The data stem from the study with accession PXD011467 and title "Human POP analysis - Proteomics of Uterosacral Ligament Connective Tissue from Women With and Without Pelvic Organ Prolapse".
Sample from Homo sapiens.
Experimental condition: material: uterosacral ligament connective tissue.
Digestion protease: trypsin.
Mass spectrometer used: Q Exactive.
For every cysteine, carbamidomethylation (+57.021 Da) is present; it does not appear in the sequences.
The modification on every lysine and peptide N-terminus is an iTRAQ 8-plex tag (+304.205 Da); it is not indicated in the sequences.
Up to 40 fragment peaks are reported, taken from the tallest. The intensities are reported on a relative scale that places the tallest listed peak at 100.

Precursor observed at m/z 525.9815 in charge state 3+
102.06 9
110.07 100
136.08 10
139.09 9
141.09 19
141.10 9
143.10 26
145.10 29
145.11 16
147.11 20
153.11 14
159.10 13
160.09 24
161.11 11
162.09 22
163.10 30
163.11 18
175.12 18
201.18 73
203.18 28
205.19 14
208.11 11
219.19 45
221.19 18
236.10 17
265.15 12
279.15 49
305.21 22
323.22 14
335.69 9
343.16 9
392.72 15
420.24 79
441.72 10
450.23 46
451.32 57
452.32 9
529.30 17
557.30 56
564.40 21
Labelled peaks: y1 451.32, y2 564.40, b1 420.24, b2 557.30, b2²⁺ 279.15, b3²⁺ 335.69, b4²⁺ 392.72, b5²⁺ 450.23, b5-NH3²⁺ 441.72, a2 529.30, int IND 343.16, imm H 110.07, whole tag 305.21
Likeliest peptide: DHINDIIK, probability 0.99
Modified residues: only the fixed ones; Elemental formula: C56[13C]14H118N18[15N]2O20; Error: -0.9 ppm; Cleavages seen: 7 of 7; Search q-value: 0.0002; Source protein: Ras GTPase-activating-like protein IQGAP1 (IQGAP1, P46940); Residues: 834-841; Taxon: Homo sapiens; Measured neutral mass: 1574.923 Da; Order not shown by the fragments: none